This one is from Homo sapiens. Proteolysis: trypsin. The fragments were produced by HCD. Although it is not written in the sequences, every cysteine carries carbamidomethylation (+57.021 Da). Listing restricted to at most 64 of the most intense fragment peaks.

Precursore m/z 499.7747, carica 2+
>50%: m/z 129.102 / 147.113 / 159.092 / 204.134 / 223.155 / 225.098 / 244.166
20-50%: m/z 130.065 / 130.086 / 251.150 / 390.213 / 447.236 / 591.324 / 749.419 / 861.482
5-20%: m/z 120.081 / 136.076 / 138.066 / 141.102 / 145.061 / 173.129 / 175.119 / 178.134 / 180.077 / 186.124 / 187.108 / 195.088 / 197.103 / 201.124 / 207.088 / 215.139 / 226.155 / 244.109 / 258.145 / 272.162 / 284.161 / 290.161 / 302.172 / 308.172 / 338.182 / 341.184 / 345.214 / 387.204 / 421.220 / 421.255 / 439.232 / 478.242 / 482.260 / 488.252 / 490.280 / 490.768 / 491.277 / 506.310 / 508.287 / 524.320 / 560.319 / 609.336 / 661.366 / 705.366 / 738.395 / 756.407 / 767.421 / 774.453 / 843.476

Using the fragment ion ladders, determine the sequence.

Precursor m/z 499.7747, charge 2+, neutral mass 997.535 Da.

y series, read from the C-terminus, beginning at water plus a proton (19.018):
y1 147.113: +128.095 = K
y2 204.134: +57.021 = G
y3 390.213: +186.079 = W
y4 447.236: +57.023 = G
y5 560.319: +113.083 = L/I
y6 661.366: +101.047 = T
y7 774.453: +113.087 = L/I
y8 861.482: +87.029 = S
Subtracting the last y ion from MH+: 137.06 = H

The b-ion series, read from the N-terminus, with a start of 1.007 (one proton):
b2 225.098: +224.091 = a gap, perhaps H + S
b3 338.182: +113.084 = L/I
b4 439.232: +101.050 = T
b6 609.336: +170.104 = a gap, perhaps A + V, or G + L/I
What is left from the last b ion to MH+ less water: 371.20 = a gap, left open

This spectrum was matched to HSITLGWGK, which has a computed mass of 997.535 Da. Caveat: nothing in these steps tells L from I.

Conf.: confident, 99%
Fragment assignments:
129.102 → y1-H2O
130.086 → y1-NH3
147.113 → y1
159.092 → W immonium
173.129 → int(SI-CO)
186.124 → y2-H2O
187.108 → y2-NH3
197.103 → a2
201.124 → int(SI)
204.134 → y2
207.088 → b2-H2O
215.139 → int(IT)
225.098 → b2
244.109 → int(GW)
272.162 → int(TLG)
284.161 → int(SIT-H2O)
302.172 → int(SIT)
338.182 → b3
390.213 → y3
421.220 → b4-H2O
439.232 → b4
447.236 → y4
490.768 → p-H2O++
560.319 → y5
591.324 → b6-H2O
609.336 → b6
661.366 → y6
774.453 → y7
843.476 → y8-H2O
861.482 → y8